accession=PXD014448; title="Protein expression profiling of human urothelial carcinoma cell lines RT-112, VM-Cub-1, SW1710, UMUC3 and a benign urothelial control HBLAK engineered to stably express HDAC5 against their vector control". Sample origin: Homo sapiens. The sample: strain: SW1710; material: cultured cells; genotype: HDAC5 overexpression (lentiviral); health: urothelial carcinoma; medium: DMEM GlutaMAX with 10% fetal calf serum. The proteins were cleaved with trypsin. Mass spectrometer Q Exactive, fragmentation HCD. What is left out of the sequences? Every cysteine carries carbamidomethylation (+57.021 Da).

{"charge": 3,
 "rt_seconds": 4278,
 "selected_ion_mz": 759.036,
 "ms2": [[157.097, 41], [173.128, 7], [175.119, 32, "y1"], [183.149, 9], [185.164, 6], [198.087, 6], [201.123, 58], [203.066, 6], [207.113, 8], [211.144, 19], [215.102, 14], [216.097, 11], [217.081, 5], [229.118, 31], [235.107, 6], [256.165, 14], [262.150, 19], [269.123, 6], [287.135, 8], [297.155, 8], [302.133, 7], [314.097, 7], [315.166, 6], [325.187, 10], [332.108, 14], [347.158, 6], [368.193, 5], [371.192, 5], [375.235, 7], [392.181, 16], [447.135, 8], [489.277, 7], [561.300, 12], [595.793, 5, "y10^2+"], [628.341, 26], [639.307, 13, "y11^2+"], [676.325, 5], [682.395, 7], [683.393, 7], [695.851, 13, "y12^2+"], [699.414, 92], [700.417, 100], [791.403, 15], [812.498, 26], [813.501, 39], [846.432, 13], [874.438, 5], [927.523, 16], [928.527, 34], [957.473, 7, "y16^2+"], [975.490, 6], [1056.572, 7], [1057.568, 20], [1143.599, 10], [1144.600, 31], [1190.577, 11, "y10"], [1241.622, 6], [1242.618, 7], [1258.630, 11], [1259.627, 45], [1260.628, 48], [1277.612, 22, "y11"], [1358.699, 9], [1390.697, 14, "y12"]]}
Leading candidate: VFDKYMTISGFQ(-nh3)IEETIDR
Probability correct: 30%
Lower-ranked matches: n/a
Neutral mass: 2274.086 Da